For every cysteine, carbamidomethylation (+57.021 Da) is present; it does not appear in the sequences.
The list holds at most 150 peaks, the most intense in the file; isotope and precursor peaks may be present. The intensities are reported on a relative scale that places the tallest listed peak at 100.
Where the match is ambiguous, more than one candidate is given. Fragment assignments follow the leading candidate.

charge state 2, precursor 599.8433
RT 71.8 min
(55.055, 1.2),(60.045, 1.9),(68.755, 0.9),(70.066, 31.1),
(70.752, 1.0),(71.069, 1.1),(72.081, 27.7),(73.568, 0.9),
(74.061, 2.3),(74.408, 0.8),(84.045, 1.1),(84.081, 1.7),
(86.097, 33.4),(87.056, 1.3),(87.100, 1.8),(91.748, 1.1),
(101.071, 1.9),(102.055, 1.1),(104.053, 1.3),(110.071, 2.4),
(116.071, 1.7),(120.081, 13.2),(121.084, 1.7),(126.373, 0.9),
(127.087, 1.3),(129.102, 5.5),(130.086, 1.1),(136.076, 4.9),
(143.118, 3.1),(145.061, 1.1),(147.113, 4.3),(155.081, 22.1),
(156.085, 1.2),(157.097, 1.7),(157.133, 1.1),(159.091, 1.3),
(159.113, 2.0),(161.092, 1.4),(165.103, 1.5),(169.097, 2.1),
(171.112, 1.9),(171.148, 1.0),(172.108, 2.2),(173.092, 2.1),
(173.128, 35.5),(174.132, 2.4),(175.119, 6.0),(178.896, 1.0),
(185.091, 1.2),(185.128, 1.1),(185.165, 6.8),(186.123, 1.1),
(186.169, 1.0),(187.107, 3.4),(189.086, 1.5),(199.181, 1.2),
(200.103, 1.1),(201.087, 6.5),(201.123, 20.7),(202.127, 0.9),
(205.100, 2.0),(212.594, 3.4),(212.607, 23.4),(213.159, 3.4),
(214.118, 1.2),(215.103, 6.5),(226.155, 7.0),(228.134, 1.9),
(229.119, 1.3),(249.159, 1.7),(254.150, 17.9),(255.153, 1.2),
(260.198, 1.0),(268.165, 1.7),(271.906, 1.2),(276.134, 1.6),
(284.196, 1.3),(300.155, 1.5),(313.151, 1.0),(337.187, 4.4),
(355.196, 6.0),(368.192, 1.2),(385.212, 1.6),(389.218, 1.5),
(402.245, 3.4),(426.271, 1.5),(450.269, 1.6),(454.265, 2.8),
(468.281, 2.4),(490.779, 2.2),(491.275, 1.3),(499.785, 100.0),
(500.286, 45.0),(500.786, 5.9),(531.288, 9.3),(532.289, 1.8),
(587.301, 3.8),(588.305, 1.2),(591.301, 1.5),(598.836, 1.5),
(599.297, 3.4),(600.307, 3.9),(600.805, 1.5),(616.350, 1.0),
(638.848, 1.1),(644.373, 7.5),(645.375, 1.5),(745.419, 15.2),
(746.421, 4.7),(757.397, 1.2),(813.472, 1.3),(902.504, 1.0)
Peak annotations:
m/z 175.119: y1
m/z 402.245: y3
m/z 531.288: y4
m/z 644.373: y5
m/z 745.419: y6
m/z 499.785: y9²⁺
m/z 201.123: b2
m/z 355.196: b4
m/z 454.265: b5
m/z 490.779: y9-H2O²⁺
m/z 337.187: b4-H2O
m/z 60.045: a1
m/z 173.128: a2
m/z 426.271: a5
m/z 127.087: internal PG-CO
m/z 129.102: internal GV-CO
m/z 155.081: internal PG
m/z 157.097: internal GV
m/z 228.134: internal QV
m/z 254.150: internal PGV
m/z 268.165: internal LPG
m/z 468.281: internal PGVTL
m/z 70.066: P immonium
m/z 72.081: V immonium
m/z 74.061: T immonium
m/z 84.045: E-H2O immonium
m/z 86.097: L/I immonium
m/z 101.071: Q immonium
m/z 102.055: E immonium
m/z 71.069: P immonium+i
m/z 87.100: L/I immonium+i
m/z 156.085: internal PG+i
m/z 174.132: a2+i
m/z 202.127: b2+i
m/z 255.153: internal PGV+i
m/z 500.286: y9²⁺+i
m/z 500.786: y9²⁺+2i
m/z 532.289: y4+i
m/z 645.375: y5+i
m/z 746.421: y6+i
Candidate: SLPGVTLEQVR [near certain, 99%]
Monoisotopic mass: 1197.6717 Da
Share of listed intensity explained: 72%
Bond coverage: 7 of 10
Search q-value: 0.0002
Neutral mass: 1197.672 Da
Residues whose order the peaks leave open: S1-L2, P3-G4, Q9-V10

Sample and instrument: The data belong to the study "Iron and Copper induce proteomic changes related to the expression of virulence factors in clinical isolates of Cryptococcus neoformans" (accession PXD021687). The sample was sourced from Cryptococcus neoformans VNI. Conditions of this sample: strain: clinical isolate 2807 (VNI); material: cytoplasmic protein extract of yeast cells; medium: minimal medium. Protein digestion was performed with trypsin. Spectra were acquired on Q Exactive HF.